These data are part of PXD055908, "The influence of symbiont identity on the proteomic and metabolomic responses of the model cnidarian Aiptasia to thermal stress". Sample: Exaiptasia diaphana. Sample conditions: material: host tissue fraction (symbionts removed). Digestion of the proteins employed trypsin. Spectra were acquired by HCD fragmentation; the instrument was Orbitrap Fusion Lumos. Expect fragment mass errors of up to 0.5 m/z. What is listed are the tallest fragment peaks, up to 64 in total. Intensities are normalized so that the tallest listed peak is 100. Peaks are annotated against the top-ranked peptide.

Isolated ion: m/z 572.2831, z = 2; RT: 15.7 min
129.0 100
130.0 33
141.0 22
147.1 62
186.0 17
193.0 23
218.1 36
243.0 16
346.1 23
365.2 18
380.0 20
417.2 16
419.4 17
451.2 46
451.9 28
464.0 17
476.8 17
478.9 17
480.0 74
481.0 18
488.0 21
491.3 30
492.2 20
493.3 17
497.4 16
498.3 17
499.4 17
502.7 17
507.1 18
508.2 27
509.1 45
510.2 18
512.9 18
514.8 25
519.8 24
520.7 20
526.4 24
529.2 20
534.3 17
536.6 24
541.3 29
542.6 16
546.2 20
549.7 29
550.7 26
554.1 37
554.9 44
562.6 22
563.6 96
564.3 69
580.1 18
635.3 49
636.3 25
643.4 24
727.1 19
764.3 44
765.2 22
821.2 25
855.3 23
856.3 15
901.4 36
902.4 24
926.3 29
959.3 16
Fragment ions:
| m/z | ion |
|---|---|
| 147.1 | y1 |
| 218.1 | y2 |
| 346.1 | y4 |
| 417.2 | y5 |
| 564.3 | y6 |
| 635.3 | y7 |
| 764.3 | y8 |
| 901.4 | y9 |
| 451.2 | y9 2+ |
| 508.2 | y10 2+ |
| 129.0 | b1 |
| 243.0 | b2 |
| 380.0 | b3 |
| 509.1 | b4 |
| 580.1 | b5 |
| 727.1 | b6 |
| 855.3 | b8 |
| 926.3 | b9 |
| 563.6 | parent-H2O 2+ |
| 510.2 | b4 isotope |
| 636.3 | y7 isotope |
| 765.2 | y8 isotope |
| 856.3 | b8 isotope |
| 902.4 | y9 isotope |
Peptide: [+57.0215]-ANHEAFAGAAK
Conf.: low
Other contenders: ANH[+57.0215]EAFAGAAK, very low
Observed mass: 1142.552 Da